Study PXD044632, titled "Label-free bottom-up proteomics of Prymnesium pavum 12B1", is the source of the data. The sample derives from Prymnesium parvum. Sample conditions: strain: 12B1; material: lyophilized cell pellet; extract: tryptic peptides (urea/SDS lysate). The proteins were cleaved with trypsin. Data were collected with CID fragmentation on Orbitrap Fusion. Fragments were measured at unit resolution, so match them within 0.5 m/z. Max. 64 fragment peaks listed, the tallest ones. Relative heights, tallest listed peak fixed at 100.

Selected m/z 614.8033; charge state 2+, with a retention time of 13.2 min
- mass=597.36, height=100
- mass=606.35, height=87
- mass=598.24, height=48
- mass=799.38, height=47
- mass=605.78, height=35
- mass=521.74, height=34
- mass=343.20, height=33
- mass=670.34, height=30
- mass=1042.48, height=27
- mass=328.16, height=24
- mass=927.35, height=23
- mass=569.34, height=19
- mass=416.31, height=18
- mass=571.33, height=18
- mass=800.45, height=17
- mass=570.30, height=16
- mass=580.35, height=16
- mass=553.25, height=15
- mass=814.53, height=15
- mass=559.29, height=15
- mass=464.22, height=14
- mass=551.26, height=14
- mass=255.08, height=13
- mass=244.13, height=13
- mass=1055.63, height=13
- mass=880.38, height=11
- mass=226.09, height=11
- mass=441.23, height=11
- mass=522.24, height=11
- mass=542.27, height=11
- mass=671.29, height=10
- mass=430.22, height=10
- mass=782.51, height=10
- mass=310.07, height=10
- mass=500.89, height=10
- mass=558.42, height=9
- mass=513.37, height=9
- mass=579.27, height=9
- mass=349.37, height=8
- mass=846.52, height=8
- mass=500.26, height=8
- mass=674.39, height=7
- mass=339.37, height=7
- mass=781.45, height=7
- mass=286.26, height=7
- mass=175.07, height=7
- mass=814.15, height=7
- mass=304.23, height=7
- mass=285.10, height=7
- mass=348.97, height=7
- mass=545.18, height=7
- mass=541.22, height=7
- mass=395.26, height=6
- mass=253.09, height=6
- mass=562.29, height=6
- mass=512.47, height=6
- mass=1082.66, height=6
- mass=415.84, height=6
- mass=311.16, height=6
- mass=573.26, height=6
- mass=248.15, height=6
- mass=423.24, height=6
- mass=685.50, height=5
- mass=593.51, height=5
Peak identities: 248.15 -> y_2; 430.22 -> b_4; 464.22 -> y_8^2; 521.74 -> y_9^2; 541.22 -> b_5-H2O; 542.27 -> b_5-NH3; 551.26 -> y_5-H2O; 559.29 -> b_5; 562.29 -> y_10-H2O^2; 569.34 -> y_5; 571.33 -> y_10^2; 605.78 -> p-H2O^2; 670.34 -> y_6; 671.29 -> y_6+i; 781.45 -> y_7-H2O; 799.38 -> y_7; 800.45 -> y_7+i; 880.38 -> b_8; 927.35 -> y_8; 1042.48 -> y_9; 1082.66 -> b_10
Likeliest peptide: SVDKETGYTTK, confident
Modifications: none
Monoisotopic mass: 1227.5983 Da
Precursor error: -5.1 ppm
Intensity explained: 36%
Backbone bonds with an ion: 9 of 10
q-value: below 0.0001
Protein match: RGS domain-containing protein (AB1Y20_021435, A0AB34JM30)
Protein positions: 278-288
Taxon: Prymnesium parvum
Observed mass: 1227.592 Da
Residues the ladder does not order: G7-Y8